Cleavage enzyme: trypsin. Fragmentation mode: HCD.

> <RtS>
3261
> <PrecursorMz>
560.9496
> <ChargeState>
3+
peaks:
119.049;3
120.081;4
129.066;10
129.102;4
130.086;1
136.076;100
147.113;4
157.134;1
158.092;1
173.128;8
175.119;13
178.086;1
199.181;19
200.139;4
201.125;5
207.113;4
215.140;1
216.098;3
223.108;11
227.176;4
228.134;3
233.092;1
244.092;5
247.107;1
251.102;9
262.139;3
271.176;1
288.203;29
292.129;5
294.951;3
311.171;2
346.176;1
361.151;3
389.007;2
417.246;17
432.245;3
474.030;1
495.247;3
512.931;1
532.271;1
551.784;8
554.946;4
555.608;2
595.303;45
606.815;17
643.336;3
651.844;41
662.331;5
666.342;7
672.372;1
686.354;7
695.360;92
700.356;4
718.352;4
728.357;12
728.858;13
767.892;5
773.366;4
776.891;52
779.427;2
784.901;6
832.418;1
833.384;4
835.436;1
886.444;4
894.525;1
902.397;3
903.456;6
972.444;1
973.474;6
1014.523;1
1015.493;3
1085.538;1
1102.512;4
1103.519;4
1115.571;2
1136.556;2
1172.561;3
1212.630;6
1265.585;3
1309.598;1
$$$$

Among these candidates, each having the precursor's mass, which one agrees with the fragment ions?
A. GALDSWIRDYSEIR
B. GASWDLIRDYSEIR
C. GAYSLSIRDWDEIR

Selected: C, GAYSLSIRDWDEIR. The matched b and y ions number 5 for A, 6 for B and 14 for C.

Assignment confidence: near certain
Interpreted peaks:
b2: 129.066
imm(Y): 136.076
y1-NH3: 158.092
int SL-CO: 173.128
y1: 175.119
int SL: 201.125
int YS-CO: 223.108
int YS-H2O: 233.092
int YS: 251.102
y2-NH3: 271.176
y2: 288.203
b3: 292.129
b4-H2O: 361.151
y3: 417.246
y7++: 495.247
y4: 532.271
y8++: 551.784
precursor-H2O+++: 554.946
y9++: 595.303
y10-NH3++: 643.336
y10++: 651.844
y11-H2O++: 686.354
y11++: 695.360
y5: 718.352
y12-H2O++: 767.892
y12++: 776.891
y6: 833.384
y8-NH3: 1085.538
y9-NH3: 1172.561